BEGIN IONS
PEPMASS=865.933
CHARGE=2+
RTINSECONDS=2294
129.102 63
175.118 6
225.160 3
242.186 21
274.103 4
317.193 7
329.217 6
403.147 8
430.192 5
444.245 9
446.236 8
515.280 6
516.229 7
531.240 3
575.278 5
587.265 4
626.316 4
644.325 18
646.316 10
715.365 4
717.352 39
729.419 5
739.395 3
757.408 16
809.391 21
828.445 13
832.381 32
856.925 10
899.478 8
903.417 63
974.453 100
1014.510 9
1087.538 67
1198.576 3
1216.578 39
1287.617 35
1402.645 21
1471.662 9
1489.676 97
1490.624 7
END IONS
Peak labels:
mz,ion
175.118,y(1) +R
317.193,y(3) +AA
446.236,y(4) +E
575.278,y(5) +E
646.316,y(6) +A
717.352,y(7) +A
832.381,y(8) +D
903.417,y(9) +A
974.453,y(10) +A
1087.538,y(11) +L
1216.578,y(12) +E
1287.617,y(13) +A
1402.645,y(14) +D
1489.676,y(15) +S
809.391,y(16)^2+ +K
242.186,b(2) +LK
329.217,b(3) +S
444.245,b(4) +D
515.280,b(5) +A
644.325,b(6) +E
757.408,b(7) +L
828.445,b(8) +A
899.478,b(9) +A
1014.510,b(10) +D
1198.576,y(12)-H2O
1471.662,y(15)-H2O
225.160,b(2)-NH3
626.316,b(6)-H2O
739.395,b(7)-H2O
729.419,a(7)
856.925,precursor-H2O^2+
274.103,int(SDA)
403.147,int(SDAE)
Potential peptides:
1) LKSDAELAADAAEEAAR	0.99
Formula: C71H119N21O29
Share of listed intensity explained: 88%
Backbone bonds with an ion: 15 of 16
From protein: TUG ubiquitin-like domain-containing protein (SMACR_04581, A0A8S9A758)
Location: 352-368
Organism: Sordaria macrospora
Neutral mass: 1729.851 Da

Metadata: Material from Sordaria macrospora was analysed. Sample details: strain: R19027 (wild type); genotype: wild type; genome: PRJNA391581; material: mycelium; time: 7 days; medium: BMM liquid medium; method: trypsin digestion, pH 8. Proteins were cut into peptides with trypsin.